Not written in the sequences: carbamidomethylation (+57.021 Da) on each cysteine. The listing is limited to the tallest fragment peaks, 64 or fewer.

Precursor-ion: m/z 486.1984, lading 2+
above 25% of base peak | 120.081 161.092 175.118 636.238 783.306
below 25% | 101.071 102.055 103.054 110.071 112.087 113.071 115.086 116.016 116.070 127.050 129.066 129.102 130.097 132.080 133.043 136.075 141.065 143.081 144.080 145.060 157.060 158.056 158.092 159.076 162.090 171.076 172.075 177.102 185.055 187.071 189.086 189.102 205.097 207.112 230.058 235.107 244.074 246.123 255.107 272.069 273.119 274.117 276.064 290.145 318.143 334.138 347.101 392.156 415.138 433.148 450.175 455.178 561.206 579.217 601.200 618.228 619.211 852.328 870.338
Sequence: TSFGECDR
Confidence in the match: 0.99
Formula: C38H58N12O16S | Precursor error: +0.8 ppm | Cleavages seen: 7 of 7 | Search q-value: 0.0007 | Measured neutral mass: 970.382 Da | Order not fixed by the main ion series: none
Assigned peaks: 175.118 [y1] | 290.145 [y2] | 450.175 [y3] | 579.217 [y4] | 636.238 [y5] | 783.306 [y6] | 392.156 [y6^2+] | 870.338 [y7] | 189.086 [b2] | 158.092 [y1-NH3] | 273.119 [y2-NH3] | 433.148 [y3-NH3] | 561.206 [y4-H2O] | 618.228 [y5-H2O] | 619.211 [y5-NH3] | 852.328 [y7-H2O] | 171.076 [b2-H2O] | 318.143 [b3-H2O] | 161.092 [a2] | 159.076 [int GE-CO] | 177.102 [int FG-CO] | 187.071 [int GE] | 205.097 [int FG] | 207.112 [int SF-CO] | 235.107 [int SF] | 276.064 [int CD] | 334.138 [int FGE] | 347.101 [int GEC] | 102.055 [E immonium] | 112.087 [R-NH3 immonium] | 120.081 [F immonium] | 133.043 [C(cam) immonium]

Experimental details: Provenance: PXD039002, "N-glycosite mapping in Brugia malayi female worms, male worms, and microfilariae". This sample is of Brugia malayi origin. The sample: material: microfilariae; time: microfilariae; treatment: PNGase F deglycosylation in 18O water; extract: total tryptic peptides (no enrichment). Peptides were produced with trypsin as the protease. Acquisition details: instrument Q Exactive, fragmentation HCD.